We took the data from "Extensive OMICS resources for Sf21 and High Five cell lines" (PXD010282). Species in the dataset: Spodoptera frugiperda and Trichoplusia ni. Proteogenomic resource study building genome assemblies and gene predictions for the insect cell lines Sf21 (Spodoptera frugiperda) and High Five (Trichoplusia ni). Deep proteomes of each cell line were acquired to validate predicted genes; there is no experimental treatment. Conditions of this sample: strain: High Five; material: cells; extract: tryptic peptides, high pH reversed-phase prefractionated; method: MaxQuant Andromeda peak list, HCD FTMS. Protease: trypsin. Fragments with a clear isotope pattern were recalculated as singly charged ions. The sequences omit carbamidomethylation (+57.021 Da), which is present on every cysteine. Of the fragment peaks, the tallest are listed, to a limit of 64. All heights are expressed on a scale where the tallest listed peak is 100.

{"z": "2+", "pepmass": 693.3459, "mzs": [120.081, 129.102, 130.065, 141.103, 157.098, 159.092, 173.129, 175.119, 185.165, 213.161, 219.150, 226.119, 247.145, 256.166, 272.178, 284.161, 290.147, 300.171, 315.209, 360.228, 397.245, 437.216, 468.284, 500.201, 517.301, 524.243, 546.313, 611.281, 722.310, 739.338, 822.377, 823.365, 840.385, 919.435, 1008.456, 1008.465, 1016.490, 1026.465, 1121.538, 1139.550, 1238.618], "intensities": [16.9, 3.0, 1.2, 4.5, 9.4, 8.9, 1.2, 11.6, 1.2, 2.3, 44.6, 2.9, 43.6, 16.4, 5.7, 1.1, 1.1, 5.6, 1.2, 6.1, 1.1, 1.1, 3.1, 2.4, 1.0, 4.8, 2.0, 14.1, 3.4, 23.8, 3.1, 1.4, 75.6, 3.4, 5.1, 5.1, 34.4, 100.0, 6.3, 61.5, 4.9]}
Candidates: {"FVIWTQSSFDR": "near certain, 99%"}
Modified residues: none; Molecular formula: C65H92N16O18; Monoisotopic mass: 1384.6776 Da; Precursor mass error: -0.2 ppm; Explained intensity: 83%; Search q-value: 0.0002; Protein match: 60S ribosomal protein L4 (LOC113508986, A0A7E5X5U8); Location: 252-262; Taxon: Trichoplusia ni; Residues whose order the peaks leave open: none
Ion assignments: 120.081 imm F, 159.092 imm W, 175.119 y1, 185.165 int VI-CO, 213.161 int VI, 219.150 a2, 247.145 b2, 272.178 int IW-CO, 290.147 y2, 300.171 int IW, 360.228 b3, 437.216 y3, 524.243 y4, 546.313 b4, 611.281 y5, 722.310 y6-NH3, 739.338 y6, 822.377 y7-H2O, 823.365 y7-NH3, 840.385 y7, 1008.456 y8-H2O, 1026.465 y8, 1121.538 y9-H2O, 1139.550 y9, 1238.618 y10